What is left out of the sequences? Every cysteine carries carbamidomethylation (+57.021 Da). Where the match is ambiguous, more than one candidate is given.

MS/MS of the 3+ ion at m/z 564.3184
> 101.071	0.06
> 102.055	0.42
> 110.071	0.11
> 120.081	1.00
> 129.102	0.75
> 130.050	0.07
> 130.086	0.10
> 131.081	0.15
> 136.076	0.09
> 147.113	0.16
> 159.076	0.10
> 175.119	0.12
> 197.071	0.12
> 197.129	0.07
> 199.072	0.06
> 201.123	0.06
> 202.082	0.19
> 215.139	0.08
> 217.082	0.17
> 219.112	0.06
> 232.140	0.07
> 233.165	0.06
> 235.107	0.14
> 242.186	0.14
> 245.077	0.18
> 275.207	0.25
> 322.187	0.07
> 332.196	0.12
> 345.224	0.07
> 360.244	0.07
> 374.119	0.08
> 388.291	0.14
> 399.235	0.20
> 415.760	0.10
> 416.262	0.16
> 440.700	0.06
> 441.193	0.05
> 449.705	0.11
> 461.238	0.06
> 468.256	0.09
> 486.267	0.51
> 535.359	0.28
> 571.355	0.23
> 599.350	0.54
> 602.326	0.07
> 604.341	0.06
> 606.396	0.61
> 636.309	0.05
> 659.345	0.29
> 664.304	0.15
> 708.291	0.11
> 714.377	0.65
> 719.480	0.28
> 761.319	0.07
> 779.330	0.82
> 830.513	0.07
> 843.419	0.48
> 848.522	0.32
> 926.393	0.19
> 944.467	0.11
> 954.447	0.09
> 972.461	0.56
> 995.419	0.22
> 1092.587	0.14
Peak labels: {"102.055": "imm. E", "120.081": "imm. F", "129.102": "y1-H2O", "130.086": "y1-NH3", "147.113": "y1", "199.072": "internal-ES-H2O", "201.123": "internal-SL", "217.082": "internal-ES", "219.112": "internal-AF", "242.186": "internal-LK", "245.077": "internal-N[+0.9840]E", "275.207": "y2", "332.196": "internal-IAF", "360.244": "y6^2", "374.119": "internal-N[+0.9840]EE", "388.291": "y3", "399.235": "b3", "415.760": "y7-H2O^2", "461.238": "internal-EIAF", "468.256": "b4-H2O", "486.267": "b4", "535.359": "y4", "571.355": "a5", "599.350": "b5", "606.396": "y5", "714.377": "b6", "719.480": "y6", "830.513": "y7-H2O", "843.419": "b7", "848.522": "y7", "944.467": "a8", "954.447": "b8-H2O", "972.461": "b8", "1092.587": "y9"}
Putative peptide: RIESLN[+0.9840]EEIAFLKK
Probability: 0.99
Competing matches: -
Modified residues: deamidation on N6 | Error: +1.9 ppm | Bond coverage: 11 of 13 | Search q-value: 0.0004 | Organism: Homo sapiens | Neutral mass: 1689.933 Da

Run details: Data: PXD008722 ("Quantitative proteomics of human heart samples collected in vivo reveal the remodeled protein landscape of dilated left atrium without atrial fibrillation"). This sample is of Homo sapiens origin. Sample details: material: right atrium biopsy; clinical group: mitral valve regurgitation; fraction: 1. The protease used was trypsin. Acquired on Q Exactive with HCD.